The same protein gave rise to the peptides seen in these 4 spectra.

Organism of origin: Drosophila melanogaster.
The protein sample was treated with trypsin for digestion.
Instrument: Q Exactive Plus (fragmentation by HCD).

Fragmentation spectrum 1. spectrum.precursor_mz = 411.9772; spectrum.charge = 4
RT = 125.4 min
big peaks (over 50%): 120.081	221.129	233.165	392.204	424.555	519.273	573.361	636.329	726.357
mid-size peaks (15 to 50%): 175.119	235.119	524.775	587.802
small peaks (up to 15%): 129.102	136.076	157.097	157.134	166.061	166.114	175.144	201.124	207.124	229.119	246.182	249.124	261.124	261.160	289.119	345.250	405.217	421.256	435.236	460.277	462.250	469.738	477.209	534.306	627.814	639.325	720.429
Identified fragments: 424.555 y10+++, 636.329 y10++, 120.081 imm F, 392.204 y9+++, 233.165 a2, 519.273 y8++, 587.802 y9++, 175.119 y1, 235.119 int(PH), 469.738 y7++, 462.250 b8++, 261.160 b2, 405.217 y6++, 201.124 int(VE-CO), 627.814 y10-NH3++, 166.114 y2++, 136.076 imm Y, 207.124 int(PH-CO), 229.119 int(VE)
ID: LFLPHVESVYERR
Probability: 99%
Not ruled out: none

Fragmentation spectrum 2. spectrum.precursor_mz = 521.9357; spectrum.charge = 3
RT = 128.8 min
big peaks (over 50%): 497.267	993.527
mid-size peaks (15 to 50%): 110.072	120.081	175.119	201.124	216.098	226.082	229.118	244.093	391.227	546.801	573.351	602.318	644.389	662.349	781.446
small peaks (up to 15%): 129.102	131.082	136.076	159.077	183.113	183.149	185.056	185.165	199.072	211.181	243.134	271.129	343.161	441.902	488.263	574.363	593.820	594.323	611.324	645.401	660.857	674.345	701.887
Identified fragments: 497.267 y8++, 993.527 y8, 229.118 int(EV), 244.093 b2, 216.098 a2, 201.124 int(EV-CO), 546.801 y9++, 226.082 b2-H2O, 644.389 y5, 602.318 y10-H2O++, 391.227 y6++, 110.072 imm H, 175.119 y1, 573.351 y4, 781.446 y6, 343.161 b3, 660.857 y11++, 488.263 y8-H2O++, 611.324 y10++
ID: NEVEVPDHAWLVR
Probability: 99%
Not ruled out: none

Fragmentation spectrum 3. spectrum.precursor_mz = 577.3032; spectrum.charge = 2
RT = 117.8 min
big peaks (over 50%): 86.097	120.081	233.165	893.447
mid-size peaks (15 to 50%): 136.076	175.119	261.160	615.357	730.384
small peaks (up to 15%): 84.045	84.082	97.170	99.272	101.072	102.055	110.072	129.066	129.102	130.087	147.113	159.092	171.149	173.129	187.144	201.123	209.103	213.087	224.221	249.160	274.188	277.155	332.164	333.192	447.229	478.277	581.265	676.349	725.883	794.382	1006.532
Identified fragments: 893.447 y7, 233.165 a2, 86.097 imm L/I, 120.081 imm F, 136.076 imm Y, 730.384 y6, 261.160 b2, 175.119 y1, 615.357 y5, 249.160 int(IY-CO), 1006.532 y8, 277.155 int(IY), 447.229 y7++, 274.188 y2
ID: FIYDNNLVR
Probability: 99%
Not ruled out: none

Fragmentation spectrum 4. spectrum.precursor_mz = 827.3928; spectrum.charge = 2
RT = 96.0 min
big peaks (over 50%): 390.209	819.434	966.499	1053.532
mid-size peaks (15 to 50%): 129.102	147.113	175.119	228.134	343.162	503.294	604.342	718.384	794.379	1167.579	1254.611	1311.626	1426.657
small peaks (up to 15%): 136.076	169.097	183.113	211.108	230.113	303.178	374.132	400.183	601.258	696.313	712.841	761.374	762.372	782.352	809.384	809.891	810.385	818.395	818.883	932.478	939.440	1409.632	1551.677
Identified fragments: 390.209 y3, 1053.532 y9, 819.434 y7, 966.499 y8, 1167.579 y10, 718.384 y6, 228.134 b2, 604.342 y5, 1426.657 y13, 175.119 y1, 1254.611 y11, 1311.626 y12, 503.294 y4, 343.162 b3, 818.883 p-NH3++, 303.178 y2, 211.108 b2-NH3, 374.132 int(NDGS), 1409.632 y13-NH3, 400.183 b4, 601.258 b6, 818.395 p-H2O++
ID: LNDGSNSFTNTISQR
Probability: 99%
Not ruled out: none

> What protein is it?
Rough deal protein (rod, O96695).